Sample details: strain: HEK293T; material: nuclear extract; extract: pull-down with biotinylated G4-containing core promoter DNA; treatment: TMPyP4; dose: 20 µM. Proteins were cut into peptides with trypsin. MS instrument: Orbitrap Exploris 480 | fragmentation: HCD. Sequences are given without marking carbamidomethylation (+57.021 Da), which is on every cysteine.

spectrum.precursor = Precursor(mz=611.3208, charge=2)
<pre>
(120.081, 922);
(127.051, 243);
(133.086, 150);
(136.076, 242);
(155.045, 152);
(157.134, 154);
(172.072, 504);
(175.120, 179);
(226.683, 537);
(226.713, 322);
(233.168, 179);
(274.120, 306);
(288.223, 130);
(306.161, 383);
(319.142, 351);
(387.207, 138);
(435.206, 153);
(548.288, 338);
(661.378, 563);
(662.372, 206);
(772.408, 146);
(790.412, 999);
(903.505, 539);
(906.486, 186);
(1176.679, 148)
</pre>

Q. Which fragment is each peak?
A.
| m/z | ion |
|---|---|
| 120.081 | imm F |
| 155.045 | b2-NH3 |
| 172.072 | b2 |
| 175.120 | y1 |
| 306.161 | y2 |
| 319.142 | b3 |
| 435.206 | y3 |
| 548.288 | y4 |
| 661.378 | y5 |
| 772.408 | y6-H2O |
| 790.412 | y6 |
| 903.505 | y7 |

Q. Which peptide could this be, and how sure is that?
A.
1) GNFLELLEMR (99%)

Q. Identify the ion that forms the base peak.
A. The ion y6 gives the peak at m/z 790.412; it corresponds to the last 6 residues (ELLEMR), charge 1+.

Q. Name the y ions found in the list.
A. y1, y2, y3, y4, y5, y6 and y7.

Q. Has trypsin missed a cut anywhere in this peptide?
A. Missed sites: 0.